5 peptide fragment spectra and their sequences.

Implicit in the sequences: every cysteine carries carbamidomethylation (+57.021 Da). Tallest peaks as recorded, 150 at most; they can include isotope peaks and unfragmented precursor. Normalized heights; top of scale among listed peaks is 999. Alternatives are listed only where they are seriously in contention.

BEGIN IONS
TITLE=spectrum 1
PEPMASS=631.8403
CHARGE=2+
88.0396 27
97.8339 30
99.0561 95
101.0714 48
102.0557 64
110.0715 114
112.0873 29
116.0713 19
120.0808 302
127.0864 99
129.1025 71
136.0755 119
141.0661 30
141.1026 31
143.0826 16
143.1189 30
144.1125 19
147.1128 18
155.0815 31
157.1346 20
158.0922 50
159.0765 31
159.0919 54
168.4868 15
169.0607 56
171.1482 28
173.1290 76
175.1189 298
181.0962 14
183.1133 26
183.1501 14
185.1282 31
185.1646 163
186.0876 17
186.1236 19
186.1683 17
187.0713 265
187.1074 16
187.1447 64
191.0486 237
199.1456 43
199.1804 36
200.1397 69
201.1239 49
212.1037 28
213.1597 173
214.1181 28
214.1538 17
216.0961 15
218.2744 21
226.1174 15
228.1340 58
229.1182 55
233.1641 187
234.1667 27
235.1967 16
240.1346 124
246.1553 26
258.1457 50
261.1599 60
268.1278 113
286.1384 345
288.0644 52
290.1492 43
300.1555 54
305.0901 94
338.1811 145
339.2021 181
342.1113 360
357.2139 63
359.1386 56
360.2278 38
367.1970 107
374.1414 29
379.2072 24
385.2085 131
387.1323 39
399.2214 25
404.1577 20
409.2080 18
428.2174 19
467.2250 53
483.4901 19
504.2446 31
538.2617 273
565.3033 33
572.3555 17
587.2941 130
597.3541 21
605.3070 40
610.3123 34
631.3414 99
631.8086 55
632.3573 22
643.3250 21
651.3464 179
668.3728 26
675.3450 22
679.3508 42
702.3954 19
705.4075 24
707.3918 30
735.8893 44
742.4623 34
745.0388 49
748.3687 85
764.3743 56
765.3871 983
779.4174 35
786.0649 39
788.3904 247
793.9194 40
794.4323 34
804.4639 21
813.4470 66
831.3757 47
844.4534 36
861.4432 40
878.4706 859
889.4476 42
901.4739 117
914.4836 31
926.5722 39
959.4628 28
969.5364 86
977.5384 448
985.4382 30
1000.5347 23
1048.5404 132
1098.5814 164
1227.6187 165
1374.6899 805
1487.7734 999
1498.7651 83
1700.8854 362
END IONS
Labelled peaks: 175.12 = y1 | 338.18 = y2 | 467.23 = y3 | 538.26 = y4 | 651.35 = y5 | 765.39 = y6 | 878.47 = y7 | 977.54 = y8 | 187.07 = b2 | 286.14 = b3 | 385.21 = b4 | 158.09 = y1-NH3 | 748.37 = y6-NH3 | 861.44 = y7-NH3 | 169.06 = b2-H2O | 268.13 = b3-H2O | 367.20 = b4-H2O | 102.06 = a1 | 159.08 = a2 | 258.15 = a3 | 357.21 = a4 | 112.09 = immonium R-NH3 | 136.08 = immonium Y
Candidate peptides:
1) EGVVINLAEYR (0.99)

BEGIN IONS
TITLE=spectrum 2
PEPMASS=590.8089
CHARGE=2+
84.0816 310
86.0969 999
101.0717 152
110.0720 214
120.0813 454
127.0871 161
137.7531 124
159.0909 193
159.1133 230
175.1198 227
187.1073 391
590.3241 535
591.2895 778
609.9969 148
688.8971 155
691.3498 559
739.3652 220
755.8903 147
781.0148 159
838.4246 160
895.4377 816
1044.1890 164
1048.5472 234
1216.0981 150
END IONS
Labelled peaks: 175.12 = y1 | 691.35 = y6 | 838.42 = y7 | 895.44 = y8 | 187.11 = b2 | 159.11 = a2 | 120.08 = immonium F
Candidate peptides:
1) VSVGFGPTFNR (0.99)

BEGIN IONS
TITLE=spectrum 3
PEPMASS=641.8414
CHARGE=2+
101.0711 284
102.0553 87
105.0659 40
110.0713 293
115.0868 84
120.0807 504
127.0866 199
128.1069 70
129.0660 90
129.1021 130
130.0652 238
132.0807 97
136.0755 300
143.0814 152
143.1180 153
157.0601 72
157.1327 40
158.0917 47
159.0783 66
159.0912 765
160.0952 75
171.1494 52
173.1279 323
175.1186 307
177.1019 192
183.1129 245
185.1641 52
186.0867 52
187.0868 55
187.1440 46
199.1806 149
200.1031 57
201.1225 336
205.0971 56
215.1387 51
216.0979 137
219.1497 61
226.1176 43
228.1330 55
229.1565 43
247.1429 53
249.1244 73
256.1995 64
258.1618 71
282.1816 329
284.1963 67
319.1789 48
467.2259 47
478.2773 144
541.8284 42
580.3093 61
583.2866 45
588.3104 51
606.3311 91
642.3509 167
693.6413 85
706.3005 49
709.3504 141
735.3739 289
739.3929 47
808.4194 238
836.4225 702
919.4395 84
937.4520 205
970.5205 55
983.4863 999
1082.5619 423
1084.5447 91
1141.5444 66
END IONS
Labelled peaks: 175.12 = y1 | 478.28 = y4 | 606.33 = y5 | 735.37 = y6 | 836.42 = y7 | 983.49 = y8 | 1082.56 = y9 | 201.12 = b2 | 158.09 = y1-NH3 | 183.11 = b2-H2O | 282.18 = b3-H2O | 173.13 = a2 | 186.09 = QG internal | 219.15 = VF-CO internal | 247.14 = VF internal | 249.12 = FT internal | 101.07 = immonium Q | 102.06 = immonium E | 120.08 = immonium F
Candidate peptides:
1) VTVFTEQGVFR (0.99)

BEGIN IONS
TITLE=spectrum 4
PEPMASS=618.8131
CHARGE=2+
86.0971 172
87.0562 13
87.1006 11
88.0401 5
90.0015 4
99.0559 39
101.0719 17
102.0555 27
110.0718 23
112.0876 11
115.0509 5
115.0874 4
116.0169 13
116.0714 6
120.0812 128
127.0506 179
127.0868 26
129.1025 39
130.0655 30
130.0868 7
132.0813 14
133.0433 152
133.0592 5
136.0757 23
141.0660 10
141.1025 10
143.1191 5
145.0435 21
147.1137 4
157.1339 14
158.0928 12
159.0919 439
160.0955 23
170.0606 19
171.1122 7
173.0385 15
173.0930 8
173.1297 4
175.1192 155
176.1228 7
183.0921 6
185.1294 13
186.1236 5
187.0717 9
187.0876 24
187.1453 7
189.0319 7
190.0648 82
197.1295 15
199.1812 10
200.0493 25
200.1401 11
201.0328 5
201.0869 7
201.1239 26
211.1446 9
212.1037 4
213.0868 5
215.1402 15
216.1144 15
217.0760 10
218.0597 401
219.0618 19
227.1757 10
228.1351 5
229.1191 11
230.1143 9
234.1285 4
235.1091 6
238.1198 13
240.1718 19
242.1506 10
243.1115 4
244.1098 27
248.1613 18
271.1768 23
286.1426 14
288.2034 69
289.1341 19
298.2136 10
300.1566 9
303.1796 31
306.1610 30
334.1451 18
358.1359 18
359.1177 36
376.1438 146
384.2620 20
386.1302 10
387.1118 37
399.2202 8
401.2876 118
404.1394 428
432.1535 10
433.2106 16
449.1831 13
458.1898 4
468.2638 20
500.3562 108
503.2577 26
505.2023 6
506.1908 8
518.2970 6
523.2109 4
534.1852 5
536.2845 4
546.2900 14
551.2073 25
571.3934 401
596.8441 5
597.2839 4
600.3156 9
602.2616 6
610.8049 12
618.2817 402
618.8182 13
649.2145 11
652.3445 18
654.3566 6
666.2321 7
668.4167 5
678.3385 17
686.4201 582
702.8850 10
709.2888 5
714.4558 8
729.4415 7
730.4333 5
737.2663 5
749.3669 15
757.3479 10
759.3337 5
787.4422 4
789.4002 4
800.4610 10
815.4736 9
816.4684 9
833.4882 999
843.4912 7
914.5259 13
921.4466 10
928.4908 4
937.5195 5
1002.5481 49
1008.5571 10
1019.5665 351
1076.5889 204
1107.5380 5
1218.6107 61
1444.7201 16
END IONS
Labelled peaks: 175.12 = y1 | 288.20 = y2 | 401.29 = y3 | 500.36 = y4 | 571.39 = y5 | 686.42 = y6 | 833.49 = y7 | 1019.57 = y8 | 1076.59 = y9 | 218.06 = b2 | 404.14 = b3 | 551.21 = b4 | 666.23 = b5 | 737.27 = b6 | 158.09 = y1-NH3 | 271.18 = y2-NH3 | 384.26 = y3-NH3 | 668.42 = y6-H2O | 815.47 = y7-H2O | 816.47 = y7-NH3 | 1002.55 = y8-NH3 | 200.05 = b2-H2O | 386.13 = b3-H2O | 133.04 = a1 | 190.06 = a2 | 376.14 = a3 | 523.21 = a4 | 618.82 = precursor++ | 143.12 = AV-CO internal | 171.11 = AV internal | 187.07 = DA internal | 199.18 = IL-CO internal | 216.11 = GW-CO internal | 227.18 = IL internal | 244.11 = GW internal | 286.14 = DAV internal | 433.21 = FDAV internal | 449.18 = WFD internal | 86.10 = immonium L/I | 88.04 = immonium D | 112.09 = immonium R-NH3 | 120.08 = immonium F | 159.09 = immonium W | 87.10 = immonium L/I isotope | 160.10 = immonium W isotope | 176.12 = y1 isotope | 219.06 = b2 isotope
Candidate peptides:
1) CGWFDAVILR (0.99)

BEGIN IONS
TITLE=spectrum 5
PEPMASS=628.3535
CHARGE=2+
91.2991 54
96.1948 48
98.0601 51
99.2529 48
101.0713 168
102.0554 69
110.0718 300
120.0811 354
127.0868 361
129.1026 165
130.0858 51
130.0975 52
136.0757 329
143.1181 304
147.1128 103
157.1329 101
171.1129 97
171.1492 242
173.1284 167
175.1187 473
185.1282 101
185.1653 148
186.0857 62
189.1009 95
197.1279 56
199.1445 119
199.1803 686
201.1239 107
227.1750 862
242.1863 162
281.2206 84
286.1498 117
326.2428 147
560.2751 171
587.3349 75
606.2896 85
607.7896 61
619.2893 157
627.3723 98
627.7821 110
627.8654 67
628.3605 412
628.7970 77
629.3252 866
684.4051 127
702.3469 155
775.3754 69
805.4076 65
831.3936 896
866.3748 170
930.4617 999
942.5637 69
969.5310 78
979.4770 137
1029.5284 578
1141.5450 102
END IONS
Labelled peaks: 175.12 = y1 | 702.35 = y6 | 831.39 = y7 | 930.46 = y8 | 1029.53 = y9 | 227.18 = b2 | 326.24 = b3 | 199.18 = a2 | 157.13 = AL-CO internal | 171.15 = VV-CO internal | 185.13 = AL internal | 186.09 = NA internal | 199.14 = VV internal | 102.06 = immonium E
Candidate peptides:
1) LLVVEDNALNR (0.99)

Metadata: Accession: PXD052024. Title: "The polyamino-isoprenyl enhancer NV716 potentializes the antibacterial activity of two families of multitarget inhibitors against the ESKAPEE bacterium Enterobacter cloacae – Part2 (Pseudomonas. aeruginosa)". The sample analysed here came from Pseudomonas aeruginosa BWHPSA046. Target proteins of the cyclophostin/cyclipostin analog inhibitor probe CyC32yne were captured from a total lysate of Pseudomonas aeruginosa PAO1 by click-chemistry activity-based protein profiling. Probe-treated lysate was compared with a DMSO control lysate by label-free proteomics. Enzyme used for proteolysis: trypsin. Which instrument? Q Exactive Plus. Peaks come from MaxQuant's processed lists, in which most multiply charged fragments are given as 1+.